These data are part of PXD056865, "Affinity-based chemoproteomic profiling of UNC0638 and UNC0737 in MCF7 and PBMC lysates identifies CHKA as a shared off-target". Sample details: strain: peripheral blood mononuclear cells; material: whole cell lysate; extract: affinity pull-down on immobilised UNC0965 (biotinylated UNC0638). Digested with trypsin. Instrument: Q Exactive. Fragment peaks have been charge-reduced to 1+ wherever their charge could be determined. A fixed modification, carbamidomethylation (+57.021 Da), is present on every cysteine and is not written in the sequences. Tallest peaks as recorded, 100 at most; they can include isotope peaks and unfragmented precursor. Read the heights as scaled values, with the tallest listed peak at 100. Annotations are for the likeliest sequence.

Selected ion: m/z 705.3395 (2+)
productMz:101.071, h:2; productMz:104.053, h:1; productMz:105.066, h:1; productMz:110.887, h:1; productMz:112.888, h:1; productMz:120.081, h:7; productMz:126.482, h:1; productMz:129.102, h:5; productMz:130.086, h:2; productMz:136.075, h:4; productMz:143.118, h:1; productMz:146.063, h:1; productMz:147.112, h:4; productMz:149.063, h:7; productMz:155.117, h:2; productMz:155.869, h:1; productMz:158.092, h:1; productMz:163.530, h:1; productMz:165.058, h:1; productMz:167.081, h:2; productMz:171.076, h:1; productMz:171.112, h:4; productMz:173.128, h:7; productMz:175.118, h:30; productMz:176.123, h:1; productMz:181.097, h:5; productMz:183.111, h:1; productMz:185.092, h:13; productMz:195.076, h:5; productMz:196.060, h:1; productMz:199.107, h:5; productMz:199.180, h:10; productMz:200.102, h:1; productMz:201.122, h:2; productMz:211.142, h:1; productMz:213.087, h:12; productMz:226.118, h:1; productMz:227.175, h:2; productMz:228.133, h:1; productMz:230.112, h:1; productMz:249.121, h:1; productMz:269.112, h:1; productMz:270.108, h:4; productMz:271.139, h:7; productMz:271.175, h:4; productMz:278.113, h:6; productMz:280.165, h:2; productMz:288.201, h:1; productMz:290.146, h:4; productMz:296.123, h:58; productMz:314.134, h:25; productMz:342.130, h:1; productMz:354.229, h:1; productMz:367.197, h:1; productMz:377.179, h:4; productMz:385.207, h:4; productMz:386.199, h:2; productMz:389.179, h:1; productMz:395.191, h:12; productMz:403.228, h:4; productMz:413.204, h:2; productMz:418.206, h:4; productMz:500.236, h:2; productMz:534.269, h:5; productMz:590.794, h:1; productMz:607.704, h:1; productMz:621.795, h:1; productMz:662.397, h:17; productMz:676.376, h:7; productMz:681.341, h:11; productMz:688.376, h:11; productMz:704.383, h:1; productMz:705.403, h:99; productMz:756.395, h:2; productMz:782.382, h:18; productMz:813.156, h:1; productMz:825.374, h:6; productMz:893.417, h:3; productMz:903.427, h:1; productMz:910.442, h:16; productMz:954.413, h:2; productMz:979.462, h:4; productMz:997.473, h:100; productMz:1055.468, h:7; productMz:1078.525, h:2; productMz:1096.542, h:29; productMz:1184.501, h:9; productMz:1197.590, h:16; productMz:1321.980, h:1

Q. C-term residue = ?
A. R, arginine.

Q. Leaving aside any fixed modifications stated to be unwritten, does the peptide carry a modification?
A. The answer is no.

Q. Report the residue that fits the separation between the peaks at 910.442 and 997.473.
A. Peak-to-peak difference 87.031; matches serine (S), residue mass 87.032.

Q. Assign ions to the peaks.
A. 175.118: y1, 290.146: y2, 403.228: y3, 534.269: y4, 681.341: y5, 782.382: y6, 910.442: y7, 997.473: y8, 1096.542: y9, 1197.590: y10, 213.087: b2, 314.134: b3, 413.204: b4, 500.236: b5, 158.092: y1-NH3, 386.199: y3-NH3, 893.417: y7-NH3, 979.462: y8-H2O, 1078.525: y9-H2O, 195.076: b2-H2O, 296.123: b3-H2O, 395.191: b4-H2O, 185.092: a2, 385.207: a4, 171.112: int(PT-CO), 173.128: int(TV-CO), 181.097: int(PT-H2O), 183.111: int(TV-H2O), 199.107: int(PT), 201.122: int(TV), 230.112: int(QT), 249.121: int(TF), 377.179: int(QTF), 101.071: immonium Q, 104.053: immonium M, 120.081: immonium F, 176.123: y1 13C

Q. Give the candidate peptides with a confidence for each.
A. DPTVSQTFMLDR
Assignment confidence: 0.99